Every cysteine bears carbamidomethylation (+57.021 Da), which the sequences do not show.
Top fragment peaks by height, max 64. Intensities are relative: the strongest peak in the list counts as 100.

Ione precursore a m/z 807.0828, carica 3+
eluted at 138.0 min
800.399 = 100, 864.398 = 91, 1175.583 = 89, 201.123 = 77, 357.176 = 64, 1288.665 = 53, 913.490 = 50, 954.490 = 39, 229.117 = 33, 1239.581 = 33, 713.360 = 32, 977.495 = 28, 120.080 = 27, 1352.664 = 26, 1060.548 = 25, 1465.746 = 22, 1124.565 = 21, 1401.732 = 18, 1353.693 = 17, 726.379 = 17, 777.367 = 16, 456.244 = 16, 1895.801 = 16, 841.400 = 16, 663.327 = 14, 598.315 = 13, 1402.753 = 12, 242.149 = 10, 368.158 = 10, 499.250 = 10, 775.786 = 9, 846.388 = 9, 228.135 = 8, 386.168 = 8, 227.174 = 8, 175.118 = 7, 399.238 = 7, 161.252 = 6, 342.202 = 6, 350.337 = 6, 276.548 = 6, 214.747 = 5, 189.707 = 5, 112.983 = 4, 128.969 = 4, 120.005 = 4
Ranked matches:
  DIQVEGAQLLIDFLSNNNLM[Oxidation]R | high, 99%
Mods: oxidation on M20
Molecular formula: C104H171N29O35S
Mass error: +2.2 ppm
Bonds covered: 13 of 20
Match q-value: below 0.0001
Precursor neutral mass: 2418.227 Da
Interpreted peaks:
800.399 = 100 "y7-CH4SO", 864.398 = 91 "y7", 1175.583 = 89 "y10-CH4SO", 201.123 = 77 "a2", 357.176 = 64 "b3", 1288.665 = 53 "y11-CH4SO", 913.490 = 50 "y8-CH4SO", 954.490 = 39 "b9", 229.117 = 33 "b2", 1239.581 = 33 "y10", 713.360 = 32 "?", 977.495 = 28 "y8", 120.080 = 27 "immonium F", 1352.664 = 26 "y11", 1060.548 = 25 "y9-CH4SO", 1465.746 = 22 "y12", 1124.565 = 21 "y9", 1401.732 = 18 "?", 1353.693 = 17 "?", 726.379 = 17 "?", 777.367 = 16 "y6", 456.244 = 16 "b4", 1895.801 = 16 "?", 841.400 = 16 "b8", 663.327 = 14 "y5", 598.315 = 13 "?", 1402.753 = 12 "?", 242.149 = 10 "internal-IQ", 368.158 = 10 "?", 499.250 = 10 "?", 775.786 = 9 "?", 846.388 = 9 "y7-H2O", 228.135 = 8 "internal-QV", 386.168 = 8 "internal-EGAQ", 227.174 = 8 "internal-LL", 175.118 = 7 "y1", 399.238 = 7 "?", 161.252 = 6 "?", 342.202 = 6 "internal-LID", 350.337 = 6 "?", 276.548 = 6 "?", 214.747 = 5 "?", 189.707 = 5 "?", 112.983 = 4 "?", 128.969 = 4 "?", 120.005 = 4 "?"

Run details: organism=Staphylococcus aureus. Digestion protease: trypsin. Instrument of acquisition: Orbitrap Fusion Lumos.